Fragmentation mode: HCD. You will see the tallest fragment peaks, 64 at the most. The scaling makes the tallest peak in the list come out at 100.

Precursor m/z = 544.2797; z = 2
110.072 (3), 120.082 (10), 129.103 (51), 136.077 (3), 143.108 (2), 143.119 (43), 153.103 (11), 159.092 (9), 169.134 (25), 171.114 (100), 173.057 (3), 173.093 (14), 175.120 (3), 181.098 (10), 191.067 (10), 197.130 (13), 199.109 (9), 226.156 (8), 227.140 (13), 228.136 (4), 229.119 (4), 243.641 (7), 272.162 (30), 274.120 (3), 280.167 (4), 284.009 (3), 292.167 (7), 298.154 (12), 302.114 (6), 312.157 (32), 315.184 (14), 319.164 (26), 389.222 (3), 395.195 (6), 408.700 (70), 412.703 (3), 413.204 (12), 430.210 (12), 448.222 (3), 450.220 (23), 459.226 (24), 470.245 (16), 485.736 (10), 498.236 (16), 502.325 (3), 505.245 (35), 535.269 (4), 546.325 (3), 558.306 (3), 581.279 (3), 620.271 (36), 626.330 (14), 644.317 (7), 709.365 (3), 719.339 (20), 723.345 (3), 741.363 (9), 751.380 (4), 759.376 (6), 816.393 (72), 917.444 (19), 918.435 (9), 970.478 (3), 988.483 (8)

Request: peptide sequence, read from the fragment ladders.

Given a precursor m/z of 544.2797 and a charge of 2+, the neutral mass equals 1086.545 Da.

y ladder (C-terminus first), start = water + proton (19.018):
y2 191.067: +172.049 = a gap consistent with D + G
y3 319.164: +128.097 = K
y4 505.245: +186.081 = W
y5 620.271: +115.026 = D
y6 719.339: +99.068 = V
y7 816.393: +97.054 = P
y8 917.444: +101.051 = T
y9 988.483: +71.039 = A
From: last y ion; to: whole peptide (MH+); difference: 99.07 = V

b ladder from the N-terminus, baseline proton = 1.007:
b2 171.114: +170.107 = a gap consistent with A + V, or G + L/I
b3 272.162: +101.048 = T

These steps get as far as VATPVDWK{172.049}, leaving the gaps open.

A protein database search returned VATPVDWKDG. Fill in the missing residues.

The gap of 172.049 is DG, calculated 172.048.
Peptide mass: 1086.535 Da (calculated).

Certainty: near certain
Peak labels: {"y2": 191.067, "y3": 319.164, "y4": 505.245, "y5": 620.271, "y6": 719.339, "y7": 816.393, "y7^2": 408.700, "y8": 917.444, "y8^2": 459.226, "y9": 988.483, "b2": 171.114, "b3": 272.162, "y2-H2O": 173.057, "y8-H2O^2": 450.220, "y9-H2O": 970.478, "y9-H2O^2": 485.736, "b2-H2O": 153.103, "b7-H2O": 751.380, "a2": 143.119, "prec-H2O^2": 535.269, "int. PV-CO": 169.134, "int. AT": 173.093, "int. TP-H2O": 181.098, "int. PV": 197.130, "int. TP": 199.109, "int. DW-CO": 274.120, "int. DW": 302.114, "int. PVD": 312.157, "int. WK": 315.184, "int. TPVD": 413.204, "int. DWK": 430.210, "int. PVDW": 498.236, "int. PVDWK": 626.330, "int. PVDWKD": 741.363, "imm(W)": 159.092}